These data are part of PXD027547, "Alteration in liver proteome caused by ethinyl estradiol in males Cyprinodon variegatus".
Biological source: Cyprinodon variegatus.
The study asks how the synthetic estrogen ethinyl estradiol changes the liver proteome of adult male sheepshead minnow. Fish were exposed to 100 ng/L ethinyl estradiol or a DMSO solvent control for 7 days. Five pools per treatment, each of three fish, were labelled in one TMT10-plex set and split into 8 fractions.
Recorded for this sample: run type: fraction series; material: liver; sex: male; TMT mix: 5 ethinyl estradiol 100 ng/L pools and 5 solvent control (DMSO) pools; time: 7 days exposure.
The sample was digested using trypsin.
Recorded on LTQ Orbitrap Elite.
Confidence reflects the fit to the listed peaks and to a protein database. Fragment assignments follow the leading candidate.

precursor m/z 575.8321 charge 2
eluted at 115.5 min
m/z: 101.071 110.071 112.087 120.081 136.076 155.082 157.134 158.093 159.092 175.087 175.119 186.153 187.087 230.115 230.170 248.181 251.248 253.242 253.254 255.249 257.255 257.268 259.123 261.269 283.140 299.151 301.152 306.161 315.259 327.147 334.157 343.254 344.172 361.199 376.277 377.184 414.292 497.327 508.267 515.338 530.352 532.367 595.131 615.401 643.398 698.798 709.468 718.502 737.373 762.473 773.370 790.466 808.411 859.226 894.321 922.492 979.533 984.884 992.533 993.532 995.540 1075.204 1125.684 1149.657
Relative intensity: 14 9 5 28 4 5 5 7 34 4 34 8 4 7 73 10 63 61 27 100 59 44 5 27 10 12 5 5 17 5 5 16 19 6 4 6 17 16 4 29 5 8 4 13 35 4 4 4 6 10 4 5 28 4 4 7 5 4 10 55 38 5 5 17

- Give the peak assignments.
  {"101.071": "immonium Q", "112.087": "immonium R-NH3", "120.081": "immonium F", "158.093": "y_1-NH3", "159.092": "immonium W", "175.119": "y_1", "230.170": "cleaved tag", "283.140": "internal-ATQ-H2O", "301.152": "internal-ATQ", "315.259": "a_1", "343.254": "b_1", "344.172": "y_2-NH3", "361.199": "y_2", "377.184": "internal-TQF", "414.292": "b_2", "497.327": "b_3-H2O", "508.267": "y_3", "515.338": "b_3", "615.401": "a_4", "643.398": "b_4", "737.373": "y_5", "762.473": "a_5", "790.466": "b_5", "808.411": "y_6"}

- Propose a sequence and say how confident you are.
  [TMT6plex]-IATQFWR, probability 99%

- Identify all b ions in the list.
  b1, b2, b3, b4 and b5.